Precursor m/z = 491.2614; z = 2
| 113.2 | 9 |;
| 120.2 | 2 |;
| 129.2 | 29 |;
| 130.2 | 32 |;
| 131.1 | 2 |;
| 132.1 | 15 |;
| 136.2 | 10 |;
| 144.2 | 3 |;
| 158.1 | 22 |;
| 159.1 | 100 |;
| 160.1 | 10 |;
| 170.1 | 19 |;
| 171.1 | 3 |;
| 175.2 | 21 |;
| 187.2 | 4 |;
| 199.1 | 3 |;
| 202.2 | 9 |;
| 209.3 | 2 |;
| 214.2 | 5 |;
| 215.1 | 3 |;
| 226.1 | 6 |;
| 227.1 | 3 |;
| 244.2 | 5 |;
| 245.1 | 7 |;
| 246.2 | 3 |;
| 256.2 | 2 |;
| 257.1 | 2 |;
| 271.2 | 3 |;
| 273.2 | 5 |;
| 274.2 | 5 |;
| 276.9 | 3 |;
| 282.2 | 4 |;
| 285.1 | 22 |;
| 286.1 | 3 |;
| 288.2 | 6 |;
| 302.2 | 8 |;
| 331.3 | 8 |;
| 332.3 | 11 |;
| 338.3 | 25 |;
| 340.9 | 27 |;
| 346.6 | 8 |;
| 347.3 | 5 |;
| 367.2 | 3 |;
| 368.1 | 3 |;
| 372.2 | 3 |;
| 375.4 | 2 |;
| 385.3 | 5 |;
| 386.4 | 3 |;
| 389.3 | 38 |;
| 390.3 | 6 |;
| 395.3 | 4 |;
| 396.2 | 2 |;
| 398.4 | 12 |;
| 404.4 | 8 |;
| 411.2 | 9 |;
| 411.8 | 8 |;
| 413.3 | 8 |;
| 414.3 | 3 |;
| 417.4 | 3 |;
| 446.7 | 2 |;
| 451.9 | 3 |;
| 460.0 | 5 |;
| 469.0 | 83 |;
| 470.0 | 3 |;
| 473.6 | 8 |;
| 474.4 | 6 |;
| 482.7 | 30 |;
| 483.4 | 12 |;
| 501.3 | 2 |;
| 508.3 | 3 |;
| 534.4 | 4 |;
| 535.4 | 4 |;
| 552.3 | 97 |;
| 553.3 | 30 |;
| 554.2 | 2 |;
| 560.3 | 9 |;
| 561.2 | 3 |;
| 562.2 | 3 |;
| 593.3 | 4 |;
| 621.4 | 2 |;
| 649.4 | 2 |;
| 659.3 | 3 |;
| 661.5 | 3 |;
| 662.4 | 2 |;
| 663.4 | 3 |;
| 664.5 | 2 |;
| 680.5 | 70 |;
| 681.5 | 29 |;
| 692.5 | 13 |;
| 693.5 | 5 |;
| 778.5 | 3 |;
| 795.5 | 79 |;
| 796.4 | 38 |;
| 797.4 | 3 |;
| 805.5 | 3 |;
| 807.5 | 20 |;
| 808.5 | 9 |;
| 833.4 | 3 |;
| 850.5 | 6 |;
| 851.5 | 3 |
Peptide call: WDKYTIR - very strong, 99%
Modifications: none | Molecular formula: C46H68N12O12 | Calculated mass: 980.5080 Da | Mass error: +0.3 ppm | Bonds covered: 6 of 6 | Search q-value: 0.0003 | Precursor neutral mass: 980.508 Da
Labelled peaks: y_1 175.2, y_2 288.2, y_3 389.3, y_4 552.3, y_5 680.5, y_5²⁺ 340.9, y_6 795.5, y_6²⁺ 398.4, b_2 302.2, b_4 593.3, b_6 807.5, y_1-NH3 158.1, y_2-NH3 271.2, y_3-NH3 372.2, y_4-H2O 534.4, y_5-NH3 663.4, b_2-NH3 285.1, b_3-NH3 413.3, a_2 274.2, p-H2O²⁺ 482.7, immonium Y 136.2, y_3+i 390.3, b_3-NH3+i 414.3, y_4+i 553.3, y_5+i 681.5, y_6+i 796.4, b_6+i 808.5

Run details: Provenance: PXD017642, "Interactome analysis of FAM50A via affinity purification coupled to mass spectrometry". Species: Homo sapiens. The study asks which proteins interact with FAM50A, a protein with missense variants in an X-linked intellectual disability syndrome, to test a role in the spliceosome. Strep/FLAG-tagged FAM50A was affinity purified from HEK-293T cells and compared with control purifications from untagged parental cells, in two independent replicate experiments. Recorded for this sample: strain: HEK-293T/17; material: cells, whole-cell extract; extract: streptavidin affinity purification, on-bead tryptic digest. Digestion of the proteins employed trypsin. Fragment spectra were generated by HCD and measured on Orbitrap Fusion. Fragment tolerance: 0.5 m/z.